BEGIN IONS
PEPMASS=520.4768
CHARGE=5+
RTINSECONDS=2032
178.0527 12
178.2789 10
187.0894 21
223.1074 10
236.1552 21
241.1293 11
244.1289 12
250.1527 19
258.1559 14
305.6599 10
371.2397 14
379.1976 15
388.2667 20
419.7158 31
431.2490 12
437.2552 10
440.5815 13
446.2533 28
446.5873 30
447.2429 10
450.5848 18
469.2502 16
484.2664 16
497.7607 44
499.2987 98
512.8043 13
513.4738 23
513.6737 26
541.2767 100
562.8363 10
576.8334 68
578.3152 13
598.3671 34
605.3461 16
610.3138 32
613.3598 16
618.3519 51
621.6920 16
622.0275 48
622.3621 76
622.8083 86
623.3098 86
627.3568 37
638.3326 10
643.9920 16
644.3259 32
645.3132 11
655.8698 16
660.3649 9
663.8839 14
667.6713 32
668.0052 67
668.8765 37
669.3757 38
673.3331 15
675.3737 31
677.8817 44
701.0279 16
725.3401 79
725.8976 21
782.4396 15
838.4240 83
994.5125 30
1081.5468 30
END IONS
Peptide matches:
  TRLQVAARAGQTTYSGVIDC[+57.0215]FRK (very strong)
Mods: carbamidomethylation on C20
Formula: C111H184N36O34S
Calculated mass: 2597.3496 Da
Error: -0.8 ppm
Bonds covered: 15 of 22
Precursor neutral mass: 2597.348 Da
Labelled peaks: [(241.1293, "b2-NH3"), (244.1289, "int. SGV"), (250.1527, "b4++"), (258.1559, "b2"), (305.6599, "y4++"), (371.2397, "b3"), (419.7158, "y6++"), (469.2502, "y7++"), (497.7607, "y8++"), (499.2987, "b4"), (512.8043, "b10++"), (541.2767, "y9++"), (576.8334, "b11++"), (598.3671, "b5"), (610.3138, "y4"), (618.3519, "b12-H2O++"), (622.8083, "y10++"), (623.3098, "y10++ 13C"), (627.3568, "b12++"), (643.9920, "y17+++"), (644.3259, "y17+++ 13C"), (667.6713, "y18+++"), (668.0052, "y18+++ 13C"), (668.8765, "b13-H2O++"), (669.3757, "b13-H2O++ 13C"), (673.3331, "y11++"), (677.8817, "b13++"), (725.3401, "y5"), (838.4240, "y6"), (994.5125, "y8"), (1081.5468, "y9")]

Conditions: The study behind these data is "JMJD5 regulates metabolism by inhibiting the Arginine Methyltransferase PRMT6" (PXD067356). The study's record names Homo sapiens and Mus musculus. Experimental condition: genotype: JMJD5 catalytically dead mutant. The protein sample was treated with trypsin for digestion. Peptides were fragmented with HCD and the spectra were recorded on Orbitrap Fusion Lumos.